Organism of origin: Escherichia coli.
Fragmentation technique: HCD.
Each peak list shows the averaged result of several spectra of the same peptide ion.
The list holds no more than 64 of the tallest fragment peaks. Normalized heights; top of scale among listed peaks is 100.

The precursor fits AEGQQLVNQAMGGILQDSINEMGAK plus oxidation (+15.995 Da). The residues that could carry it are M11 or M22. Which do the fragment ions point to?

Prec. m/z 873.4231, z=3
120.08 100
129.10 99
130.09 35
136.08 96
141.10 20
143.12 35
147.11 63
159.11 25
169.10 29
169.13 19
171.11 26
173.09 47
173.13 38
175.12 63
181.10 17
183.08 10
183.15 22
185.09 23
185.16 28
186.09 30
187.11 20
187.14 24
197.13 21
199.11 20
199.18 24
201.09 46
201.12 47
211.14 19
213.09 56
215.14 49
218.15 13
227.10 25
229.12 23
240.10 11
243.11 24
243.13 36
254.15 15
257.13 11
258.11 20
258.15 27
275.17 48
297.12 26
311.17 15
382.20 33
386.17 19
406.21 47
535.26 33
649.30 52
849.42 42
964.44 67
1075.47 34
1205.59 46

Modification site M11, peptide AEGQQLVNQAM[Oxidation]GGILQDSINEMGAK. Evidence: y4 at 406.21, y6 at 649.30 and y9 at 964.44. Fits M11. Does not fit M22.

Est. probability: 99%
Assignments: {"y1-18": 129.10, "y9": 964.44, "y1": 147.11, "y6": 649.30, "y3": 275.17, "y4": 406.21, "a2": 173.09, "y2-17": 201.12, "y11": 1205.59, "b2": 201.09, "y8": 849.42, "y1-17": 130.09, "y10-17": 1075.47, "y5": 535.26, "y3-17": 258.15, "b3": 258.11, "b4": 386.17, "y2": 218.15, "b3-18": 240.10, "b2-18": 183.08}